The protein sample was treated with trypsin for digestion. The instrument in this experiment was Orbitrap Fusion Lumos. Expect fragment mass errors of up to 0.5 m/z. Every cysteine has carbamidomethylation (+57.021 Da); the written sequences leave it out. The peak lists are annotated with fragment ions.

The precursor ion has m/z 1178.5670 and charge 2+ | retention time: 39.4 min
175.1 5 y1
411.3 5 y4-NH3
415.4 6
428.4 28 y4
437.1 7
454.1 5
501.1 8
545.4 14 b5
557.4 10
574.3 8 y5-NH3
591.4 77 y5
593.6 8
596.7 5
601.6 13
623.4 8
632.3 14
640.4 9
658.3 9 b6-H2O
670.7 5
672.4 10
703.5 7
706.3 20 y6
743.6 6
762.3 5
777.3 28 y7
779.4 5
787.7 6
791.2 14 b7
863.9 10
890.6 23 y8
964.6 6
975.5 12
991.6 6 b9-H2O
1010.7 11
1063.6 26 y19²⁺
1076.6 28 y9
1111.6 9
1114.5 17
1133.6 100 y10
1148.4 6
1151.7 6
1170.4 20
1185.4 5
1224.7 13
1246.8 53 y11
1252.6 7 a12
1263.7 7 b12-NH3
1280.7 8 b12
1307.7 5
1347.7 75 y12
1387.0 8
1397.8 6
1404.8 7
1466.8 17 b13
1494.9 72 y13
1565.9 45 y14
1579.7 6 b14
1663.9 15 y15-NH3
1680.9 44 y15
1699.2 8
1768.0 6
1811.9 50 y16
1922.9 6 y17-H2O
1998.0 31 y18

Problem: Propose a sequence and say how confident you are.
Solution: TEKGEMDAFTLGWIADYPGVR
Confidence in the match: 0.99

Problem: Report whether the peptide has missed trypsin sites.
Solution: 1 found, after K3.

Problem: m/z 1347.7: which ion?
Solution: At m/z 1347.7 the ion is y12, which denotes the last 12 residues (TLGWIADYPGVR), charge 1+.